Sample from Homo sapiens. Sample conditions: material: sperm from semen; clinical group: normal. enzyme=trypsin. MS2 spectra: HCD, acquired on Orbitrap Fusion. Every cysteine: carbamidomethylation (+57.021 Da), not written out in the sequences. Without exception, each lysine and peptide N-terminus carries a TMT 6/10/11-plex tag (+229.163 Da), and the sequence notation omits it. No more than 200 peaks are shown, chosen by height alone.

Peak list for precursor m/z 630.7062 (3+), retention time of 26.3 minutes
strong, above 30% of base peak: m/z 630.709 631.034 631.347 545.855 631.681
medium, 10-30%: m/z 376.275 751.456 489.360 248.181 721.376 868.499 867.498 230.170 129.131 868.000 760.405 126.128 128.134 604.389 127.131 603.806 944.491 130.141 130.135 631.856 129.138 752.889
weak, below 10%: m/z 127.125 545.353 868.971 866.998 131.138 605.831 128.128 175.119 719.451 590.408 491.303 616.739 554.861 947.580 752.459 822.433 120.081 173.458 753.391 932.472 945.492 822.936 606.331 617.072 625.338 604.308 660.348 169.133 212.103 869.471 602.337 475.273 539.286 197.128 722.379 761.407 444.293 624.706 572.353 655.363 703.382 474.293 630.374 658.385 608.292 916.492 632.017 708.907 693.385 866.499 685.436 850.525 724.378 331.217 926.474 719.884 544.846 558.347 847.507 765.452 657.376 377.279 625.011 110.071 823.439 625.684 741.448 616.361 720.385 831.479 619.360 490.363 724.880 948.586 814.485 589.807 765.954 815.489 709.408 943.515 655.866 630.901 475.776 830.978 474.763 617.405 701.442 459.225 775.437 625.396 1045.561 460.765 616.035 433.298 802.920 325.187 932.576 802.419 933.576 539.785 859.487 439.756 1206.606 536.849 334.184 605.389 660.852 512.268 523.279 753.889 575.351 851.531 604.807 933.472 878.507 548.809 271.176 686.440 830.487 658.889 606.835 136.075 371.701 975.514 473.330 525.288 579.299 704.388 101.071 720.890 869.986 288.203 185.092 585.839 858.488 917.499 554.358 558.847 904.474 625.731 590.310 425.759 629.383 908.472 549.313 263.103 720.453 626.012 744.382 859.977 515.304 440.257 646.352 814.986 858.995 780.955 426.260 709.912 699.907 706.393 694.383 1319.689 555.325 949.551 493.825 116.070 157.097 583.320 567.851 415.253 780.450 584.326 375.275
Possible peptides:
1. TNLKAEAETLVSR (0.90)
PTMs: only the fixed ones
Intensity explained: 21%
Backbone bonds with an ion: 9 of 12
Source protein: Choline dehydrogenase, mitochondrial (CHDH, Q8NE62)
Location: 252-264
Organism: Homo sapiens
Observed mass: 1889.097 Da
Order taken from the database: N2-L3, A7-E8, V11-S12
Marked peaks: reporter at 126.128 | reporter at 127.125 | reporter at 127.131 | reporter at 128.128 | reporter at 128.134 | reporter at 129.131 | reporter at 129.138 | reporter at 130.135 | reporter at 130.141 | reporter at 131.138 | y1 at 175.119 | whole tag at 230.170 | b1 at 331.217 | b5^2+ at 493.825 | b3 at 558.347 | y5 at 575.351 | precursor-H2O^3+ at 624.706 | precursor^3+ at 630.709 | b8^2+ at 658.385 | b8^2+ M+1 at 658.889 | b9-H2O^2+ at 699.907 | b9^2+ at 708.907 | b9^2+ M+1 at 709.408 | b9^2+ M+2 at 709.912 | b10^2+ at 765.452 | b10^2+ M+1 at 765.954 | y7 at 775.437 | y12^2+ at 780.450 | y12^2+ M+1 at 780.955 | y8 at 904.474 | y9 at 975.514